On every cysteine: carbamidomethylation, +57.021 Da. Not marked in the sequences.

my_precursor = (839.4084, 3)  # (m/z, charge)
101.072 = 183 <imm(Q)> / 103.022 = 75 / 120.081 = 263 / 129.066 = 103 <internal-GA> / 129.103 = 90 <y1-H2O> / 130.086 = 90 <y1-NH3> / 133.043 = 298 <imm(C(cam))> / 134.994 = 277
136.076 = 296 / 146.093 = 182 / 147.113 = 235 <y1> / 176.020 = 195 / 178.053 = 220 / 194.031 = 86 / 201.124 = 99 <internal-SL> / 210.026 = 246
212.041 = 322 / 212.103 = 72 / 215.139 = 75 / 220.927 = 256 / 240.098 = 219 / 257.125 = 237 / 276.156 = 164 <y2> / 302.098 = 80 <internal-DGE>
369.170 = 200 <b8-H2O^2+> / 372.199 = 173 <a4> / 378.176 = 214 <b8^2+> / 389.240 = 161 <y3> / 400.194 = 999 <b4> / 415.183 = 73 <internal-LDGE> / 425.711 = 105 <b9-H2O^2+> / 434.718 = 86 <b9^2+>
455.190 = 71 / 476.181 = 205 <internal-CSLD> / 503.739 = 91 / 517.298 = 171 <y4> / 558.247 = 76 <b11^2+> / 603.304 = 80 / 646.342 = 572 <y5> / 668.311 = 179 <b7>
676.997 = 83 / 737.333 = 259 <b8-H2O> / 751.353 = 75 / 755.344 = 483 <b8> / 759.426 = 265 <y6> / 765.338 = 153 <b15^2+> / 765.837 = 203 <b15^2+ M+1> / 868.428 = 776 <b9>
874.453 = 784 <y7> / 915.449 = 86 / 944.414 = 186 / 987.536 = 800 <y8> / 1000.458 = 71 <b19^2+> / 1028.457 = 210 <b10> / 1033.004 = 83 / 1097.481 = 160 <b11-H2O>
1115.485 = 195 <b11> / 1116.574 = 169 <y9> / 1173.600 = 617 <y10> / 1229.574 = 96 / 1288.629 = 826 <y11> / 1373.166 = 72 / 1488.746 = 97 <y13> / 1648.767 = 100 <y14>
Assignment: DRGAPGNSLCSLDGELDIEQIEK, probability 99%
Modifications: only the fixed ones | Elemental formula: C103H170N30O41S | Theoretical neutral mass: 2515.1860 Da | Protein: Protein FAM53B (FAM53B, Q14153) | Precursor neutral mass: 2515.203 Da | Residues whose order the peaks leave open: D1-A4, P5-N7

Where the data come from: Species sampled: Homo sapiens. Experimental condition: strain: U2OS; material: cells; method: Q Exactive HF; fraction: F2. The digesting enzyme was trypsin. Which fragmentation method? HCD.